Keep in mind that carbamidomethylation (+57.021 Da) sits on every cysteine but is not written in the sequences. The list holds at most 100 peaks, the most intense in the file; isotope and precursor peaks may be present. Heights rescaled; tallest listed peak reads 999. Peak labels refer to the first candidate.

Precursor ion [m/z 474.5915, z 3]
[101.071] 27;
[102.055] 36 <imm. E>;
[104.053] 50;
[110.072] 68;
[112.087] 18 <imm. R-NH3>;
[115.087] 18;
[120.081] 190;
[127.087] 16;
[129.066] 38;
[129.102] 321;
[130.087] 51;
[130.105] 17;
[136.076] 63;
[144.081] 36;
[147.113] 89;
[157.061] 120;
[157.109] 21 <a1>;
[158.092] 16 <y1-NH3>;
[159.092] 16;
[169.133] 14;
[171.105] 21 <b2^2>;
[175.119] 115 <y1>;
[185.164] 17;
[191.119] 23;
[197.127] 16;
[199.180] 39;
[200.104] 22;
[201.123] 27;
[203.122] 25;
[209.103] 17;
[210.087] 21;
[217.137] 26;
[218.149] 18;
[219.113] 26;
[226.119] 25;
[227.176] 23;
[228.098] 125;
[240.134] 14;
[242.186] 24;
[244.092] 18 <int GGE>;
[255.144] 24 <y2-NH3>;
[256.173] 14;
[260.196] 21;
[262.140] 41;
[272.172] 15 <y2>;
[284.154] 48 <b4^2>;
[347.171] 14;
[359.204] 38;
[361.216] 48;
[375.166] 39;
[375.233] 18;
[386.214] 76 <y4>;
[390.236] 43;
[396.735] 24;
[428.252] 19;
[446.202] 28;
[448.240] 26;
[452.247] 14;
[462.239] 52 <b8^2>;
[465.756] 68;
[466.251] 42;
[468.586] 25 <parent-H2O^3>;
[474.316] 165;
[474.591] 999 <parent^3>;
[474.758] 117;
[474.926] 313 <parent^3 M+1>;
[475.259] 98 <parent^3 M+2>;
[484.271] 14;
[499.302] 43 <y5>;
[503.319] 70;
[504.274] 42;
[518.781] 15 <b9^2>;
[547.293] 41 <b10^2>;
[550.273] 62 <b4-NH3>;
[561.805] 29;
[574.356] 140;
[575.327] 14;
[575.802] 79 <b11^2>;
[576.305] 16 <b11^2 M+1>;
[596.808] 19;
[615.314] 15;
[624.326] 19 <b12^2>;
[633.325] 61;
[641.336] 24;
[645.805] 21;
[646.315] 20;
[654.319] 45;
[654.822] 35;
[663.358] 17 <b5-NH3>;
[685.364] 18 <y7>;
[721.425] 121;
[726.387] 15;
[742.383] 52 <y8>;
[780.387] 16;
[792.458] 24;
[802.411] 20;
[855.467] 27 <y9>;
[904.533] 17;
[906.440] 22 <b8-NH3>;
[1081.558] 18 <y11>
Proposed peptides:
1. (fo)-RRPEIGGELGGPR (0.80)
Precursor neutral mass: 1420.753 Da

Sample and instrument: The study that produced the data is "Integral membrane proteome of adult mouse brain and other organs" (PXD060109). Biological source: Mus musculus. Experimental condition: genotype: wild type; material: heart; extract: integral membrane fraction (carbonate-extracted); time: adult. The protein sample was treated with trypsin for digestion.